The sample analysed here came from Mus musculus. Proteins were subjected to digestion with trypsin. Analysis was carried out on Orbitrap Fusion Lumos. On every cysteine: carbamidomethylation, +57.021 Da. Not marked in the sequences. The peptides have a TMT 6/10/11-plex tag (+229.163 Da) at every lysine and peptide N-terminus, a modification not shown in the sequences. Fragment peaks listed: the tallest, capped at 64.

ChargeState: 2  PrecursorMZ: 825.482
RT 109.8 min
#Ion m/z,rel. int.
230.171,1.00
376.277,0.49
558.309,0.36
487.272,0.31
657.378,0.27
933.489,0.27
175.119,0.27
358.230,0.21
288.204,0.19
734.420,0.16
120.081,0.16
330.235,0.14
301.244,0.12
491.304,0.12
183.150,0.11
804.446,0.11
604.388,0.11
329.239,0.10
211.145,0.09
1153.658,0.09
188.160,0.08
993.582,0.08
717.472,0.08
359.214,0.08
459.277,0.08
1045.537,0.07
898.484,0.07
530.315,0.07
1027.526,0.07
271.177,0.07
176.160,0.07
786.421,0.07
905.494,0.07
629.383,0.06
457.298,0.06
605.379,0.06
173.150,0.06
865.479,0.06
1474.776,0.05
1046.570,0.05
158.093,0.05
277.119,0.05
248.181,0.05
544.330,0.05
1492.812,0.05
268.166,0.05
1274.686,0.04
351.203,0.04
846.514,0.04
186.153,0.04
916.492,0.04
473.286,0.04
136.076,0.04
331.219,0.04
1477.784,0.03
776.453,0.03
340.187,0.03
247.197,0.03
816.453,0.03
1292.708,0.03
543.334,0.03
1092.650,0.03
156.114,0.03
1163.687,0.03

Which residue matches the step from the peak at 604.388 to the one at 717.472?
Difference 113.084, in line with leucine or isoleucine (L/I) (residue mass 113.084).

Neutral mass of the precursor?
In daltons, 1648.949, from (m/z − 1.00728) × 2.

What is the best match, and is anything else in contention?
QEAVFEILDK, probability 99%

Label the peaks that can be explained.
{"y1": 376.28, "y2": 491.30, "y3": 604.39, "y4": 717.47, "y5": 846.51, "y6": 993.58, "y7": 1092.65, "y8": 1163.69, "b1": 358.23, "b2": 487.27, "b3": 558.31, "b4": 657.38, "b5": 804.45, "b6": 933.49, "b7": 1046.57, "b9": 1274.69, "a1": 330.24, "a2": 459.28, "a3": 530.32, "a4": 629.38, "a5": 776.45, "a6": 905.49, "int(FE)": 277.12, "F immonium": 120.08, "tag ion": 230.17}

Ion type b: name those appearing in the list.
b1, b2, b3, b4, b5, b6, b7 and b9.

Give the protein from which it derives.
Sulfide:quinone oxidoreductase, mitochondrial (Sqor, Q9R112), residues 271 to 280.